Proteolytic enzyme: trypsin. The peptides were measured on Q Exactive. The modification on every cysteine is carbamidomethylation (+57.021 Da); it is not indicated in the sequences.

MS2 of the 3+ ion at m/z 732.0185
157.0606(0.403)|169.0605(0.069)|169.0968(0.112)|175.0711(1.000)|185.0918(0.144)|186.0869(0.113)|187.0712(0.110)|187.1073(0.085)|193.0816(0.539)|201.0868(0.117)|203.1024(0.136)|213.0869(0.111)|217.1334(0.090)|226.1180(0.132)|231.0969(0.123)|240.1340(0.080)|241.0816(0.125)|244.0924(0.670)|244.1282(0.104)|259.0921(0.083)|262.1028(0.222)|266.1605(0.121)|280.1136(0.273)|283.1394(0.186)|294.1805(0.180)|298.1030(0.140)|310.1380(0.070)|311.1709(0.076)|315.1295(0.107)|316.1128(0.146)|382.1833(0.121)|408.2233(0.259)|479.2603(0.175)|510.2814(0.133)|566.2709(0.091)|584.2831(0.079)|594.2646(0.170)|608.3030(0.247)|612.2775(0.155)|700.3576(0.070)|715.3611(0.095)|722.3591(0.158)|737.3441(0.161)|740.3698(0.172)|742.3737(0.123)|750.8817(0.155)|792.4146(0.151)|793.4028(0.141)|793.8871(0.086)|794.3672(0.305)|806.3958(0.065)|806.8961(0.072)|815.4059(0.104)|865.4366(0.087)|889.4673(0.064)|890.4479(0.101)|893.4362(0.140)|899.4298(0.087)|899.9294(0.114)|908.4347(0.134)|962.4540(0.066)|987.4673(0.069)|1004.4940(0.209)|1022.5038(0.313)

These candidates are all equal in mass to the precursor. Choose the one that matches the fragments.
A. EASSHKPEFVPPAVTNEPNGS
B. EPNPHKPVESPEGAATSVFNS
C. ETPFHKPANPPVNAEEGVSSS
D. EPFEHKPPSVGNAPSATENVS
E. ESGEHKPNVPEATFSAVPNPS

C, namely ETPFHKPANPPVNAEEGVSSS.

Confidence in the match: 0.99
Peak assignments:
  169.0605 internal EG-H2O
  169.0968 internal PA
  175.0711 y2-H2O
  186.0869 internal AN
  187.0712 internal EG
  187.1073 internal VS
  193.0816 y2
  201.0868 internal AE
  203.1024 a2
  213.0869 b2-H2O
  226.1180 internal GVS-H2O
  231.0969 b2
  241.0816 internal EE-H2O
  244.1282 internal GVS
  259.0921 internal EE
  262.1028 y3-H2O
  266.1605 internal HK
  280.1136 y3
  283.1394 internal PAN
  294.1805 internal PPV
  298.1030 internal EEG-H2O
  310.1380 b3-H2O
  311.1709 internal PVN
  315.1295 internal NAE
  316.1128 internal EEG
  408.2233 internal NPPV
  479.2603 internal PPVNA
  510.2814 internal PFHK
  584.2831 a5
  594.2646 b5-H2O
  608.3030 internal PPVNAE
  612.2775 b5
  715.3611 b13++
  722.3591 b6-H2O
  740.3698 b6
  742.3737 b14-NH3++
  750.8817 b14++
  806.3958 b15-H2O++
  806.8961 b15-NH3++
  815.4059 b15++
  890.4479 b8-H2O
  899.4298 b17-H2O++
  899.9294 b17-NH3++
  908.4347 b17++
  1004.4940 b9-H2O
  1022.5038 b9